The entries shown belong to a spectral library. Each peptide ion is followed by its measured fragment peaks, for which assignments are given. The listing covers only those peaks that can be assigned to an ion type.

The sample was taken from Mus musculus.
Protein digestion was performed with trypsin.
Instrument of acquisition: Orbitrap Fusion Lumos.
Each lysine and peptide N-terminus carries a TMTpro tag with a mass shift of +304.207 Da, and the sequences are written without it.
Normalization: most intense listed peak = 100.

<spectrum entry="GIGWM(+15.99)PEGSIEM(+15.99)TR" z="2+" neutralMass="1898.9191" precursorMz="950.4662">
<m_z>175.118 259.139 276.166 305.213 359.202 362.235 447.325 475.319 488.242 532.340 690.425 718.419 745.382 801.456 809.383 865.453 971.476 1017.461 1035.474 1118.518 1361.609</m_z>
<rel_int>44 31 31 16 35 85 53 56 15 49 92 77 54 47 17 44 100 16 29 16 17</rel_int>
<assignment>"y1" "y2-NH3" "y2" "intact tag" "y3-CH4SO" "b1" "a2" "b2" "y4-CH4SO" "b3" "a4" "b4" "y7-CH4SO" "b5-CH4SO" "y7" "b5" "y9-CH4SO" "y9-H2O" "y9" "y10-CH4SO" "y12-CH4SO"</assignment>
</spectrum>
Match probability: 99%

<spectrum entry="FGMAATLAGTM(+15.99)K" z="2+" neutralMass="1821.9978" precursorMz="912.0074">
<m_z>305.214 424.288 451.320 452.283 509.304 534.357 612.350 635.404 640.344 683.387 692.426 711.381 756.424 763.462 782.419 827.461 865.456 876.546 883.466 977.595 978.541 996.551 1048.631 1067.587 1119.669 1124.609 1225.654 1307.729</m_z>
<rel_int>67 61 81 90 56 46 39 31 92 17 88 100 36 74 94 29 34 34 99 37 36 62 29 77 26 23 26 26</rel_int>
<assignment>"intact tag" "a1" "y1" "b1" "b2" "y2-CH4SO" "a3" "y3-CH4SO" "b3" "a4" "y4-CH4SO" "b4" "y4" "y5-CH4SO" "b5" "y5" "b6-H2O" "y6-CH4SO" "b6" "y7-CH4SO" "b7-H2O" "b7" "y8-CH4SO" "b8" "y9-CH4SO" "b9" "b10" "y11-CH4SO"</assignment>
</spectrum>
Match probability: 99%